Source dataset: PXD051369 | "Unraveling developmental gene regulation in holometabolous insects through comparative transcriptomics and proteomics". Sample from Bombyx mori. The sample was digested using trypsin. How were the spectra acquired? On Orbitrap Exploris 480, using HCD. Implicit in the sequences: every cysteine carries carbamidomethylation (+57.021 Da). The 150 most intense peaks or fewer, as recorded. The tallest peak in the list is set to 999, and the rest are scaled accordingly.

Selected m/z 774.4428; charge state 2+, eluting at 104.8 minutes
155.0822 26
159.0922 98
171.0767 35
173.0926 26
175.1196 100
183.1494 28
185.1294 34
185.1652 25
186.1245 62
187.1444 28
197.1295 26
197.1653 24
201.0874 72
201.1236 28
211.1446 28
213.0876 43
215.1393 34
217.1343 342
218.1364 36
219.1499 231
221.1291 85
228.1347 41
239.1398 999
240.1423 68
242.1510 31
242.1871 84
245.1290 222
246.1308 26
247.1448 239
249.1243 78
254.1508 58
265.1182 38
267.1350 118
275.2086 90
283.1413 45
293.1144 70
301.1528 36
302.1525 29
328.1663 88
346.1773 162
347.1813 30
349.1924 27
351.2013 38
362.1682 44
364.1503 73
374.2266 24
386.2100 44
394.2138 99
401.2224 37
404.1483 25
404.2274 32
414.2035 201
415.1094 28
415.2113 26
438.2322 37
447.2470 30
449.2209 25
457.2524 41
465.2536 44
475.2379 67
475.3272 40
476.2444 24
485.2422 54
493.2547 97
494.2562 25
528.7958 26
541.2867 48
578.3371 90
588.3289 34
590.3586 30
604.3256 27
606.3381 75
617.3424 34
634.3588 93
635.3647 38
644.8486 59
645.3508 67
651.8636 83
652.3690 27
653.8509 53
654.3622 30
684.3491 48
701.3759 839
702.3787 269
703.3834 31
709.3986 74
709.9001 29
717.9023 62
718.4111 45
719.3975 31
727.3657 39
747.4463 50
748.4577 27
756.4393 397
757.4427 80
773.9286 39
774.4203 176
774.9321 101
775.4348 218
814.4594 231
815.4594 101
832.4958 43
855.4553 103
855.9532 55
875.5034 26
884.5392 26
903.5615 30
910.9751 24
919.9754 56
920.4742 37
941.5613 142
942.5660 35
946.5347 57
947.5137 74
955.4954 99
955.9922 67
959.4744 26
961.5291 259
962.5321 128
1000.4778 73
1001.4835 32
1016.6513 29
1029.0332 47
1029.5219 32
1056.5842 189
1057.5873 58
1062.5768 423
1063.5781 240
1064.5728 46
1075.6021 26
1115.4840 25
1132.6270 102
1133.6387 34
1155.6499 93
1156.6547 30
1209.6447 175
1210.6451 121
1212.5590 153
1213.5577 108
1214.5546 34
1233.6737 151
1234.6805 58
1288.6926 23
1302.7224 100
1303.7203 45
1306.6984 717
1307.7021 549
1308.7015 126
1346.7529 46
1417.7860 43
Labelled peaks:
- 175.1196: y1 +R
- 457.2524: y5
- 604.3256: y6 +F
- 701.3759: y7 +P
- 814.4594: y8 +L
- 961.5291: y9 +F
- 1062.5768: y10 +T
- 1209.6447: y11 +F
- 1306.6984: y12 +P
- 653.8509: y12(2+)
- 717.9023: y13(2+) +K
- 242.1871: b2 +IK
- 684.3491: y7-17
- 1288.6926: y12-18
- 644.8486: y12-18(2+)
- 283.1413: int GAGP
- 302.1525: int PFG
- 328.1663: int PFT-18
- 346.1773: int PFT
- 703.3834: int PFTFLP
- 347.1813: int PFT iso1
- 645.3508: y12-18(2+) iso1
- 702.3787: y7 iso1
- 815.4594: y8 iso1
- 962.5321: y9 iso1
- 1063.5781: y10 iso1
- 1064.5728: y10 iso2
- 1210.6451: y11 iso1
- 1307.7021: y12 iso1
- 1308.7015: y12 iso2
Suggested sequence: IKPFTFLPFGAGPR 99%
PTMs: none | Calculated mass: 1546.8660 Da | Precursor error: +3.2 ppm | Cleavages seen: 10 of 13 | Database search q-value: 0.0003 | Protein: unspecific monooxygenase (CYP9G3, B1AAB3) | Residues: 454-467